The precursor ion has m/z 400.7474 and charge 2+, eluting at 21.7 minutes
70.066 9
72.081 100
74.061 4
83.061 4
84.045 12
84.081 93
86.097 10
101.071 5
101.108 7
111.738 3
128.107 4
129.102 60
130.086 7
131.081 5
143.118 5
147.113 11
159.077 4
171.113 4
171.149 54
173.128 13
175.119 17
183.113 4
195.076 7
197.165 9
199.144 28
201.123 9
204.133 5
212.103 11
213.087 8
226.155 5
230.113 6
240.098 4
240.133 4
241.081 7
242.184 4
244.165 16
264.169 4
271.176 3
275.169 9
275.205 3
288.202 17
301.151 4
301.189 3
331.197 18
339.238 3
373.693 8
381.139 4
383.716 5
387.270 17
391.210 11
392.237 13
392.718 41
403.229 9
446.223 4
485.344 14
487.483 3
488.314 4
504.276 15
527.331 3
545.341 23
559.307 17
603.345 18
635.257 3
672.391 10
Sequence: KLLDSPK - probable, 90%
Modified residues: none
Theoretical neutral mass: 799.4804 Da
Bond coverage: 6 of 6
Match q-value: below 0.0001
Organism: Bacillus atrophaeus
Order not shown by the fragments: none
Assignments:
* 70.066 = imm. P
* 84.081 = imm. K-NH3
* 86.097 = imm. L/I
* 101.108 = a1
* 129.102 = y1-H2O
* 130.086 = y1-NH3
* 147.113 = y1
* 226.155 = y2-H2O
* 242.184 = b2
* 244.165 = y2
* 331.197 = y3
* 392.237 = precursor-NH3 2+
* 446.223 = y4
* 559.307 = y5
* 672.391 = y6

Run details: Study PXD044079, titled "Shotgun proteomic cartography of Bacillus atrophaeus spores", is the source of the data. Origin (species): Bacillus atrophaeus ATCC 9372. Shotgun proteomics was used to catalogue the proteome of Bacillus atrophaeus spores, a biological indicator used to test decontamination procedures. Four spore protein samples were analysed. Sample details: strain: ATCC 9372; material: spores; extract: SDS-PAGE single band, trypsin digest. The digest was prepared with trypsin. The instrument used was Q Exactive HF.